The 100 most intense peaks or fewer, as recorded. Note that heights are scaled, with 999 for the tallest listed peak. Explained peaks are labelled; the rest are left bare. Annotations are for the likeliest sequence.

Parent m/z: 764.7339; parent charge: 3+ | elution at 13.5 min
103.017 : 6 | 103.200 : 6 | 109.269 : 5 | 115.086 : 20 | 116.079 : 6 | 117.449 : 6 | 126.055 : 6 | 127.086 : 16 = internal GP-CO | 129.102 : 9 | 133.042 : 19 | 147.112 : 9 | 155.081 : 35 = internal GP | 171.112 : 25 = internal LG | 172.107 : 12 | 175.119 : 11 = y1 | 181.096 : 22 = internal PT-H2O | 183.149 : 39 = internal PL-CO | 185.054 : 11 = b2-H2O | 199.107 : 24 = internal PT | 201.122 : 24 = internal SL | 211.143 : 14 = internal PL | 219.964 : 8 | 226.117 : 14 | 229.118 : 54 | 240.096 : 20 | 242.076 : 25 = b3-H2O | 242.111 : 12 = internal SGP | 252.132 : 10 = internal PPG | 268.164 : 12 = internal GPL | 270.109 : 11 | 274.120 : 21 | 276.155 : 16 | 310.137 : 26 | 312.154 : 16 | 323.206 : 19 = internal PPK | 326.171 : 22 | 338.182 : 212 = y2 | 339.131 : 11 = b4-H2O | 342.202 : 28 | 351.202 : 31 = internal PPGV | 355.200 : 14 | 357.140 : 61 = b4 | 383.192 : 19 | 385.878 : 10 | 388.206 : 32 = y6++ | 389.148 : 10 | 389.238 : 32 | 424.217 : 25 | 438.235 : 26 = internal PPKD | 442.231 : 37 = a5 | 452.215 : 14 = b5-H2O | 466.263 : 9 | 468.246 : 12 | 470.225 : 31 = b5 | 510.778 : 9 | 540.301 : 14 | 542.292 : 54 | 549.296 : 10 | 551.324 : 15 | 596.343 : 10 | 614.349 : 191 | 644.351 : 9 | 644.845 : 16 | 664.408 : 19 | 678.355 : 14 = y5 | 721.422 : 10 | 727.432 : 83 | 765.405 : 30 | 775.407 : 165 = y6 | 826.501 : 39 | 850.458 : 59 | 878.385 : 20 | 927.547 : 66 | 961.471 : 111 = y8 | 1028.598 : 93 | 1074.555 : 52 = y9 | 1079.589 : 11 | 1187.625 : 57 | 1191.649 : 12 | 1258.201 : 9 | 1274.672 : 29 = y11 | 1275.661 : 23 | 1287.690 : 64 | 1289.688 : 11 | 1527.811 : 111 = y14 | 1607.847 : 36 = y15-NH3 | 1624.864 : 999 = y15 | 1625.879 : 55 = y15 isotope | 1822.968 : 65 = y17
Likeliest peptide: DSGPLPTPPGVSLLGEPPKDYR 0.99
Modifications: none | Chemical formula: C103H162N26O33 | Precursor error: +0.0 ppm | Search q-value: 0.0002 | Observed mass: 2291.180 Da | Order not fixed by the main ion series: D1-P4, P6-T7, P9-V11, S12-L13, G15-E16, P18-D20

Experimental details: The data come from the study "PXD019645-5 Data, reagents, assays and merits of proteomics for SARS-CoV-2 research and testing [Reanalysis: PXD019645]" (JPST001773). Protease: trypsin. Source instrument: Orbitrap Fusion Lumos.